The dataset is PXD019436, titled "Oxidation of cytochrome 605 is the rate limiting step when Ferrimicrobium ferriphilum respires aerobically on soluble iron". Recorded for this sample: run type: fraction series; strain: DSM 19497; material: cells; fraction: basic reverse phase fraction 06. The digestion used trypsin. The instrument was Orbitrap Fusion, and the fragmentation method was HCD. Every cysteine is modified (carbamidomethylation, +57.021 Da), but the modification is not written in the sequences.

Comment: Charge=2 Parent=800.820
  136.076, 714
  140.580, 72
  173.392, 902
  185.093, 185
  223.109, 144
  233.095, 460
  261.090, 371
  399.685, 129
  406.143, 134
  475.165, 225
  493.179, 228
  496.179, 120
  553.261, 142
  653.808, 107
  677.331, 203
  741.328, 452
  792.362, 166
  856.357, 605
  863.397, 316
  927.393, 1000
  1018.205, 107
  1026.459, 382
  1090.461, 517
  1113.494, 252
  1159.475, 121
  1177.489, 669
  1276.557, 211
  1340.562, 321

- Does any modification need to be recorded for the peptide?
  Yes, it has oxidation on M11.

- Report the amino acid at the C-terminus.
  The residue is lysine (K).

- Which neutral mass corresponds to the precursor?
  Using (m/z − 1.00728) × 2, the mass is 1599.625 Da.

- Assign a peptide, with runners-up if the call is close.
  EMYSYADGMTM(+15.99)SAK, probability 0.95; EMYSYADGM(+15.99)TMSAK, probability 0.05
Same sequence; the site is what is uncertain.

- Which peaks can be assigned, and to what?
  y9 927.393
immonium Y 136.076
y11 1177.489
y8 856.357
y10 1090.461
a2 233.095
y7 741.328
y10-CH4SO 1026.459
b2 261.090
y12 1340.562
y9-CH4SO 863.397
y11-CH4SO 1113.494
b4-H2O 493.179
y12-CH4SO 1276.557
y7-CH4SO 677.331
y8-CH4SO 792.362
y5 553.261
b3-H2O 406.143
y11-H2O 1159.475